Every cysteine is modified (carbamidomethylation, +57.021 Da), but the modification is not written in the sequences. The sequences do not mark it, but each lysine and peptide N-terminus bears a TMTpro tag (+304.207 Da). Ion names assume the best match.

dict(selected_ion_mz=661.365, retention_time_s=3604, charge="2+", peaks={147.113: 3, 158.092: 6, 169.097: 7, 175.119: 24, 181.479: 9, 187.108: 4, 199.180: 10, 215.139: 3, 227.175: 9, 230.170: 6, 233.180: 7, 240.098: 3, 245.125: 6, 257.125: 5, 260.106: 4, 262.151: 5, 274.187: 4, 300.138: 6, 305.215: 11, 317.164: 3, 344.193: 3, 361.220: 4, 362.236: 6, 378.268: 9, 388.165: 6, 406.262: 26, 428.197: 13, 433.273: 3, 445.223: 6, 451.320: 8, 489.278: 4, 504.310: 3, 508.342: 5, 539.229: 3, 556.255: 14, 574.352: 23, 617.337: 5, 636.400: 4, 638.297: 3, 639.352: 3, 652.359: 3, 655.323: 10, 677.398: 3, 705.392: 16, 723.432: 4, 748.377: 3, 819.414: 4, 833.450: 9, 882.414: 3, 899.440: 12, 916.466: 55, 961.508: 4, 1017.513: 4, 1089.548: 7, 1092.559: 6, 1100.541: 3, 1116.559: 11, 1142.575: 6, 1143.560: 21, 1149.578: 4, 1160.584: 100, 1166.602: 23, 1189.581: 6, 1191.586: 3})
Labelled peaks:
ion	m/z
y1	175.119
y2	262.151
y3	361.220
y4	489.278
y5	617.337
y6	748.377
y7	819.414
y8	916.466
b1	406.262
b3	574.352
b4	705.392
b5	833.450
b6	961.508
y1-17	158.092
y2-17	245.125
y3-17	344.193
y8-17	899.440
a1	378.268
a4	677.398
precursor-18^2	652.359
int. PAM	300.138
int. MQQ	388.165
int. PAMQ	428.197
int. PAMQQ	556.255
int. PAMQQV	655.323
cleaved tag	305.215
Sequence: TPAMQQVSR (99%)
Modified residues: only the fixed ones
Theoretical neutral mass: 1320.7145 Da
Cleavages seen: 8 of 8
Neutral mass: 1320.715 Da

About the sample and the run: The study covers Homo sapiens and Mus musculus. Sample details: run type: fraction series; material: hippocampus; tmt channels: wild type and Crbn knockout mice (4 each); fraction: 7. Digestion was done with trypsin. Instrument = Orbitrap Eclipse; fragmentation = HCD.